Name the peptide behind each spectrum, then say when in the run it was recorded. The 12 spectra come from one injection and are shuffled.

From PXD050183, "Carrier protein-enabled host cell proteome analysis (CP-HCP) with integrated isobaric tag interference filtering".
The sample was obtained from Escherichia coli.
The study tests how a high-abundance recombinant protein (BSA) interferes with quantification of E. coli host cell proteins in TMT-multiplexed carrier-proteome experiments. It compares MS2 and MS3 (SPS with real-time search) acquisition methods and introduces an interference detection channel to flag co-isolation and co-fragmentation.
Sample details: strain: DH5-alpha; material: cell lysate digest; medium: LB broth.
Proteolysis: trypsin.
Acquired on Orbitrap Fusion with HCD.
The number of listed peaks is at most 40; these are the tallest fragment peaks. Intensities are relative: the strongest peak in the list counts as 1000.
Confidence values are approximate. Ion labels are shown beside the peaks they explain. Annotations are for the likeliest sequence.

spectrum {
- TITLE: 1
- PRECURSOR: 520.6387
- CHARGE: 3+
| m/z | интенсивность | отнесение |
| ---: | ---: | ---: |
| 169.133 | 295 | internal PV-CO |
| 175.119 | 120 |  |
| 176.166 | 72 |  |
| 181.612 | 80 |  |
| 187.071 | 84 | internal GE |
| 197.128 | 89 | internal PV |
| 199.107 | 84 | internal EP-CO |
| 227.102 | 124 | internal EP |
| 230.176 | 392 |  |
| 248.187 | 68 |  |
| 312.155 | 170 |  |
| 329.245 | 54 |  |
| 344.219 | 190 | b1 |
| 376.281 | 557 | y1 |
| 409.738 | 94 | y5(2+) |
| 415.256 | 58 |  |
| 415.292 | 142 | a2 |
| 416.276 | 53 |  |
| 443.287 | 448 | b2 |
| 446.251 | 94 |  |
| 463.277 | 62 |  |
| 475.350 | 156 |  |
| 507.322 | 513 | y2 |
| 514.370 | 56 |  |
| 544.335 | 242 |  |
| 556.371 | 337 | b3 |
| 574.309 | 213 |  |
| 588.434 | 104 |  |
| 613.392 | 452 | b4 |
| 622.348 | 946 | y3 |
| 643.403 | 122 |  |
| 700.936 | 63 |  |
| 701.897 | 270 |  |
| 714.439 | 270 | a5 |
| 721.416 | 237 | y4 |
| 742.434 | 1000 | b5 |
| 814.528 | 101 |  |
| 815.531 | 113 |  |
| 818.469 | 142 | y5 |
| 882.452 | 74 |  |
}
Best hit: [TMT6plex]-NVLGEPVDMK[TMT6plex] - 0.99
Recorded at 28.3 min

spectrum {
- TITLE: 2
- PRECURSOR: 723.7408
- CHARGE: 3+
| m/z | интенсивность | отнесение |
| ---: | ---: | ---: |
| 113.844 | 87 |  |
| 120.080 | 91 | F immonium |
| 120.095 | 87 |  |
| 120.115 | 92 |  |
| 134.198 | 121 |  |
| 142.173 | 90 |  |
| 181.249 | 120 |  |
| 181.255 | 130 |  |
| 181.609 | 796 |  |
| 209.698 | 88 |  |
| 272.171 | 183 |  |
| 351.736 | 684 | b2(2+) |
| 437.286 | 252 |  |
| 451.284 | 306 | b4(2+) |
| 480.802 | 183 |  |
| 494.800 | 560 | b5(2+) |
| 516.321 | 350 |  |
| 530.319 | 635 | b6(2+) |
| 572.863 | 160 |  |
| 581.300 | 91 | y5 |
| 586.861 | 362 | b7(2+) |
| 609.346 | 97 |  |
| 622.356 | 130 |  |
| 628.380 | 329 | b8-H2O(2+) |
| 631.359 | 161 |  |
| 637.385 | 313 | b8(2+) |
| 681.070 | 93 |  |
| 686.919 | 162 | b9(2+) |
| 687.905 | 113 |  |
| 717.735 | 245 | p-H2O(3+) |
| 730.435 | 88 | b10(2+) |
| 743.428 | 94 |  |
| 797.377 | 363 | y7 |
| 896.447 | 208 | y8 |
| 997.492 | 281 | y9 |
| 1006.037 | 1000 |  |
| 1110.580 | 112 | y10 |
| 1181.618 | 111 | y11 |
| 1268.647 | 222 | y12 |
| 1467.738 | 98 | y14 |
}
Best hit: [TMT6plex]-K[TMT6plex]DAQSALTVSETTFGR - 0.99
Recorded at 18.1 min

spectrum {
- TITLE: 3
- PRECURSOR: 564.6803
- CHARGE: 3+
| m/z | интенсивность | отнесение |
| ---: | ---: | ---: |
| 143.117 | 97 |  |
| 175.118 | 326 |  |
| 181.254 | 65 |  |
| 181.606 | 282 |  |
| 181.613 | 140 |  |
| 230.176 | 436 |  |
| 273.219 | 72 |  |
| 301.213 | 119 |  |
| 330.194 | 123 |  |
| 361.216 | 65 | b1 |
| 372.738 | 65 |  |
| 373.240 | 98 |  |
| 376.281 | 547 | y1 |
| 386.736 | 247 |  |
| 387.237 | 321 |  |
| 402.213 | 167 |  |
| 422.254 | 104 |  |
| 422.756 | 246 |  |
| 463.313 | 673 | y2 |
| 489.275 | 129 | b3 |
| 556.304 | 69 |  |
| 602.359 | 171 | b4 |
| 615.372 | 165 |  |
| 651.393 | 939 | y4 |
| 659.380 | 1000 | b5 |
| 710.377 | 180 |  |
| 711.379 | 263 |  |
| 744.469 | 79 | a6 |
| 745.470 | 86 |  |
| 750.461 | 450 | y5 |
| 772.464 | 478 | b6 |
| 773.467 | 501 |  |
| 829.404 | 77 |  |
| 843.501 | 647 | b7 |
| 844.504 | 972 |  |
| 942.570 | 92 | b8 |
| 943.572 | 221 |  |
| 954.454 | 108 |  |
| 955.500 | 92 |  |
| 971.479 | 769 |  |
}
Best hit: [TMT6plex]-MAGLGIAVVSTSK[TMT6plex] - 0.99
Recorded at 70.6 min

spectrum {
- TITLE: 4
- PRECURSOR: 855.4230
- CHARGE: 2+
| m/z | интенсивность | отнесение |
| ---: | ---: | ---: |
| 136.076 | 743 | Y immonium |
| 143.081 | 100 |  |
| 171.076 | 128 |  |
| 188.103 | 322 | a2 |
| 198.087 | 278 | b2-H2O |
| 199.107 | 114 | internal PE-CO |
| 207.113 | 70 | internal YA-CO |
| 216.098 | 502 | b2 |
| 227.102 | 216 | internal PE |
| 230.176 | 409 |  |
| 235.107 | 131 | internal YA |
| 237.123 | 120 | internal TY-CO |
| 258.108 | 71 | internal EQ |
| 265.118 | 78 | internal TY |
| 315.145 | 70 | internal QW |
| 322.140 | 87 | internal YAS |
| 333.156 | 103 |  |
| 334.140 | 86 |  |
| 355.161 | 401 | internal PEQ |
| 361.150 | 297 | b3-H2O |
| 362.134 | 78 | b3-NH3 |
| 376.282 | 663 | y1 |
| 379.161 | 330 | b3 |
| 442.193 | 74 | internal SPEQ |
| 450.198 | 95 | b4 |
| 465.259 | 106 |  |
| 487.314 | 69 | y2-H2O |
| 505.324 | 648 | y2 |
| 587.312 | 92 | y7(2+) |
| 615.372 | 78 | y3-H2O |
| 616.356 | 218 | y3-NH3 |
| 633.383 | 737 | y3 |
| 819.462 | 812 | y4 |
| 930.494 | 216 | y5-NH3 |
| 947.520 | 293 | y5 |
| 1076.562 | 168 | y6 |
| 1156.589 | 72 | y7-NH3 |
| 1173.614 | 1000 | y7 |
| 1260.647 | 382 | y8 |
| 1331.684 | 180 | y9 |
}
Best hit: NTYASPEQWQEK[TMT6plex] - 0.99
Recorded at 7.6 min

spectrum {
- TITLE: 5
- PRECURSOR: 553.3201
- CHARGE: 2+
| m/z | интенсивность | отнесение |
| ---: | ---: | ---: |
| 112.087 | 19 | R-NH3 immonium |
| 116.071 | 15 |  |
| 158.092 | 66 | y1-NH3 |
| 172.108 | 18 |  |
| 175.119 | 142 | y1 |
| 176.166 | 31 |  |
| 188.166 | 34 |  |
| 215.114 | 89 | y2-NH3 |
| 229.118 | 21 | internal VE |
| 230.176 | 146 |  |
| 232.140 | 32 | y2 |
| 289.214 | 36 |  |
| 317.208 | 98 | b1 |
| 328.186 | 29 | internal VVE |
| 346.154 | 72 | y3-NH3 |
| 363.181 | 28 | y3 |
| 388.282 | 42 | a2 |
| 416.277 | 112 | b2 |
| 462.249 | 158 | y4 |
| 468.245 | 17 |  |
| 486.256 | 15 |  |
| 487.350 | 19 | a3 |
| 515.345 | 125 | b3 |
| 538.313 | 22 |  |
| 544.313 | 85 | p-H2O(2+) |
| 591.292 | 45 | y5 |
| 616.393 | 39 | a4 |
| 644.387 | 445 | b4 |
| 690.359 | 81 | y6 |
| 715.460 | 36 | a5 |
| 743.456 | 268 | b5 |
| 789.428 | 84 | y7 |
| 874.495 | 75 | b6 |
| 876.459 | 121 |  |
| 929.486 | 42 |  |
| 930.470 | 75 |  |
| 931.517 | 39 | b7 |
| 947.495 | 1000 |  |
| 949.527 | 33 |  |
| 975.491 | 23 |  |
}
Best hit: [TMT6plex]-SVVEVMGR - 0.99
Recorded at 10.5 min

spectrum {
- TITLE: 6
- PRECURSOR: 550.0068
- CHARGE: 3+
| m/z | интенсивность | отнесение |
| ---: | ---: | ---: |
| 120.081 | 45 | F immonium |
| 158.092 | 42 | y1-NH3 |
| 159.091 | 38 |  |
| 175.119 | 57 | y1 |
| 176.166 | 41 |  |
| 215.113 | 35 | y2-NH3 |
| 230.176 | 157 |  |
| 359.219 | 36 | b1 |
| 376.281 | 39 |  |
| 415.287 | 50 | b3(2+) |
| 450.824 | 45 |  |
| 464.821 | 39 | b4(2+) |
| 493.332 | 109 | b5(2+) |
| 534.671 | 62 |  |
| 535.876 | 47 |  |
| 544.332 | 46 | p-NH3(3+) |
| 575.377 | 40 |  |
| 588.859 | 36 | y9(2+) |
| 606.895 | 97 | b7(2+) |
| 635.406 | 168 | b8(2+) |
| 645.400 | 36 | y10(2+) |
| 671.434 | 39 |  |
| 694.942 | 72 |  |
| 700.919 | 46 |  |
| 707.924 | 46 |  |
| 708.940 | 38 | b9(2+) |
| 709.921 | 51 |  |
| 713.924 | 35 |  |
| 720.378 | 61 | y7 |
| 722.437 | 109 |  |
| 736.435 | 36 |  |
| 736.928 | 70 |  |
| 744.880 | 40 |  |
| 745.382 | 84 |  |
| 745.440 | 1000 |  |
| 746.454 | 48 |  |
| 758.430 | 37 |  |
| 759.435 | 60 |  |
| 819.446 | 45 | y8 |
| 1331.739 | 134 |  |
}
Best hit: [TMT6plex]-T[Formyl]IK[TMT6plex]VGINGFGR - 0.90
Recorded at 28.7 min

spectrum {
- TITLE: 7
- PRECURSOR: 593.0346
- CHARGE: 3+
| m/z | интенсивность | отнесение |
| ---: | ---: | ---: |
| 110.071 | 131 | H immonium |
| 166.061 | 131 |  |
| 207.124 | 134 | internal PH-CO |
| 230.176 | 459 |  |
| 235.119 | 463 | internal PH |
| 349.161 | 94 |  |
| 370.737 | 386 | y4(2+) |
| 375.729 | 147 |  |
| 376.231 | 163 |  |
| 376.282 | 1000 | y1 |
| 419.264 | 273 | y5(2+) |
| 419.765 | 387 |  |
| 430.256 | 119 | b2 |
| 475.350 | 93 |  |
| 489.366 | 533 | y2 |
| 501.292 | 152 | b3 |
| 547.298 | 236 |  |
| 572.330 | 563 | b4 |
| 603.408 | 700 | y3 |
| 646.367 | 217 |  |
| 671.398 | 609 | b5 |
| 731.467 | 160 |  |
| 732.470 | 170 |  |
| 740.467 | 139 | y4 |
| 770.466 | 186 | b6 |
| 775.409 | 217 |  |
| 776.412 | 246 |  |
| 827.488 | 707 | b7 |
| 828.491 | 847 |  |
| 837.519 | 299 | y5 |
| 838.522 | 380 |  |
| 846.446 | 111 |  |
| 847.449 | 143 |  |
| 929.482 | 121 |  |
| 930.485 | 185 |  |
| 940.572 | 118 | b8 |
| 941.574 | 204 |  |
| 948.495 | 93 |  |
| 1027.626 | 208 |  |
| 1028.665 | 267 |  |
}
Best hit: [TMT6plex]-AEAAVVGIPHNIK[TMT6plex] - 0.99
Recorded at 22.7 min

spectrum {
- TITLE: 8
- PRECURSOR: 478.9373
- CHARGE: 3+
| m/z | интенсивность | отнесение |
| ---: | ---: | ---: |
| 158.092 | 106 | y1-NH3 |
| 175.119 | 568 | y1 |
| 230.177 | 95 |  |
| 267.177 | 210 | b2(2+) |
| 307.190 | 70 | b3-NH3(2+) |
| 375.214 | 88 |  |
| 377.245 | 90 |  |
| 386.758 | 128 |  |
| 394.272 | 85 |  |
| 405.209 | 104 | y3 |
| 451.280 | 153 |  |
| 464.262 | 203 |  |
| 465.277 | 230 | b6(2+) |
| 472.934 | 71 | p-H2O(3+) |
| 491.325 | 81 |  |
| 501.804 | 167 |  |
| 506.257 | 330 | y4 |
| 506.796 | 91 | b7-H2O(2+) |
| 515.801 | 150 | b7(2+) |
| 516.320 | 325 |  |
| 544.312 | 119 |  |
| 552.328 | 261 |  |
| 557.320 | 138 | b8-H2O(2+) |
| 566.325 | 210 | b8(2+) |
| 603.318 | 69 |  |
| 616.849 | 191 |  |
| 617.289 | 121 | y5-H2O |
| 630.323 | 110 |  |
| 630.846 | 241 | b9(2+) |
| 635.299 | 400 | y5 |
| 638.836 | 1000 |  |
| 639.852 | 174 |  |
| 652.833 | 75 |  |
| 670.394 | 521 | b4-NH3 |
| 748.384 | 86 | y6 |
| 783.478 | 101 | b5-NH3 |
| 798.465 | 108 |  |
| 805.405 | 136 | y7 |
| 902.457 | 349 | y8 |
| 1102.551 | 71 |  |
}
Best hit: [TMT6plex]-FRPGIETTER - 0.99
Recorded at 5.8 min

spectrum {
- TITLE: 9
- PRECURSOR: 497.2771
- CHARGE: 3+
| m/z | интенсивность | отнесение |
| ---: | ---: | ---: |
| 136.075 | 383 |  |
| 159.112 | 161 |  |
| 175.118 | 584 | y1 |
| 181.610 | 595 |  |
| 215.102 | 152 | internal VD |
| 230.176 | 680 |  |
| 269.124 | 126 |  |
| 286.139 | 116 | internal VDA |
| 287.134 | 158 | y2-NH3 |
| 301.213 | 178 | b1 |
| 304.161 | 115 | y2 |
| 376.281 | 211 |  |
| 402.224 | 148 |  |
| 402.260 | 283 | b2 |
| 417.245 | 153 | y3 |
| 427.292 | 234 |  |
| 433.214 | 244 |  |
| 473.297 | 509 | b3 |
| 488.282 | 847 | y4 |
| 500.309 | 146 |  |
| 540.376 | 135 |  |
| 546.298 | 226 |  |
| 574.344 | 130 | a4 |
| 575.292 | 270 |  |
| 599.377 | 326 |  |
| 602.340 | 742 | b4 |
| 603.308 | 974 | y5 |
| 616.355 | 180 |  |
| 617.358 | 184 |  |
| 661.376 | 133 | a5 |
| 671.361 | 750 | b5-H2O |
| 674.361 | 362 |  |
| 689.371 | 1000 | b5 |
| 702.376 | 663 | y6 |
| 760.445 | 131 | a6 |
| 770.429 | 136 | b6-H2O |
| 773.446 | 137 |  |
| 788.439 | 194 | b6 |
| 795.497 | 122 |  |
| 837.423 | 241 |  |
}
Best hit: [TMT6plex]-ATAESVVDAIER - 0.99
Recorded at 29.8 min

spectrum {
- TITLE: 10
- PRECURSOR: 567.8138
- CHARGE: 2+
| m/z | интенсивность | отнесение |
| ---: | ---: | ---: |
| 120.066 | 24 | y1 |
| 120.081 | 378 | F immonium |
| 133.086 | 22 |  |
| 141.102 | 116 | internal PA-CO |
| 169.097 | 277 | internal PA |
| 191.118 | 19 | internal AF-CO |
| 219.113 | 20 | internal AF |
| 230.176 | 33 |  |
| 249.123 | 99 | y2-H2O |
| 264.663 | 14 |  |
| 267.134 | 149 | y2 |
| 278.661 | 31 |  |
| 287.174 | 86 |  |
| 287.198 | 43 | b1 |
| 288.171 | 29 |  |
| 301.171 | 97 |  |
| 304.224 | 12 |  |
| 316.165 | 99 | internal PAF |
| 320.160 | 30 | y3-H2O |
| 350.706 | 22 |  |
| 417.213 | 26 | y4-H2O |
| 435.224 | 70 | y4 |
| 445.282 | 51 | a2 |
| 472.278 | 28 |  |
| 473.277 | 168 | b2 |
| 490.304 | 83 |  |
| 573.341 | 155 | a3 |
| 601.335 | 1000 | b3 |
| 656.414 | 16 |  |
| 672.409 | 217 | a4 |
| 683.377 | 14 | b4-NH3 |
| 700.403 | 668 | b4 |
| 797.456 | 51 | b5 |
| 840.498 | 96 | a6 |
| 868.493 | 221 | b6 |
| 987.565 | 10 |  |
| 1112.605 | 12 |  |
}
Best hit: [TMT6plex]-GWQVPAFT - 0.99
Recorded at 76.5 min

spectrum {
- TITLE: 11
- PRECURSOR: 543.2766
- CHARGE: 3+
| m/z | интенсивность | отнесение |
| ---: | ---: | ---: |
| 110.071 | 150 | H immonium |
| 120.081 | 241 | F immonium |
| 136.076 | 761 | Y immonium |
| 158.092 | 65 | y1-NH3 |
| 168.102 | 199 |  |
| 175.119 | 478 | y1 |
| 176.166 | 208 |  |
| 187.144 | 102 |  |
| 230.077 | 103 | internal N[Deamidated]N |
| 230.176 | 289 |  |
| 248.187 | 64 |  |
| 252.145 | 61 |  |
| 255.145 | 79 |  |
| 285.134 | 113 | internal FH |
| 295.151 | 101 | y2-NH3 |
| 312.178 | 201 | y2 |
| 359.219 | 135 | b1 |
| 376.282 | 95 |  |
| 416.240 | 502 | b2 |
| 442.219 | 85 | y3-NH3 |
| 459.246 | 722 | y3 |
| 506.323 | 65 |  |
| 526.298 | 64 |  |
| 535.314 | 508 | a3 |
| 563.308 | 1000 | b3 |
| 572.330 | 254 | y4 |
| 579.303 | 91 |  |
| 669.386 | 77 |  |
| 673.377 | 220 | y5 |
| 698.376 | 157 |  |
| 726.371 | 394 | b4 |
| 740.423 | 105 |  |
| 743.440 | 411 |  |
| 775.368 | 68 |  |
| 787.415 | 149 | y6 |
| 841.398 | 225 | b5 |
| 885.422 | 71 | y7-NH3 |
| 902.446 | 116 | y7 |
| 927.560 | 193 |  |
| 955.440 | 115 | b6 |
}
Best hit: [TMT6plex]-EGFYN[Deamidated]NTIFHR - 0.98
Recorded at 19.7 min

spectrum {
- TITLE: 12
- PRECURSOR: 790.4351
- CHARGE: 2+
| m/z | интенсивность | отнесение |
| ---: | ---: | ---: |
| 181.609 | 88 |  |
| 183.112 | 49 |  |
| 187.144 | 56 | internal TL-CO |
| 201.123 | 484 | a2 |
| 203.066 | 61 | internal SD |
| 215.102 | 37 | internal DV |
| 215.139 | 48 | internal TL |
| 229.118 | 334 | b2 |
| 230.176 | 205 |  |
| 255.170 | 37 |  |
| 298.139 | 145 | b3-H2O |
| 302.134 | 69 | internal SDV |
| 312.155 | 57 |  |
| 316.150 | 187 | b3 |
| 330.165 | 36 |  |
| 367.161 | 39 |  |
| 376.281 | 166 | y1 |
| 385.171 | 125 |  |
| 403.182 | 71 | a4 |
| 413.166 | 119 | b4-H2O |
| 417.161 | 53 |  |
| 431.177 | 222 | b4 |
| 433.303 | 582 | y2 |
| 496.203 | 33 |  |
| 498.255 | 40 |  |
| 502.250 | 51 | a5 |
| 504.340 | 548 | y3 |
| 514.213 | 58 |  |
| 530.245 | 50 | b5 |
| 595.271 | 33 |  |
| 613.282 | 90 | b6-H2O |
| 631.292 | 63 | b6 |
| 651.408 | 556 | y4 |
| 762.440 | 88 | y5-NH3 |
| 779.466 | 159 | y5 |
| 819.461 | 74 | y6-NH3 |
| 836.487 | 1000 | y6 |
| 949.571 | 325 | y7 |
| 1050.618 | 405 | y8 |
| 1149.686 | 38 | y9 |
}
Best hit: DLSDVTLGQFAGK[TMT6plex] - 0.99
Recorded at 56.9 min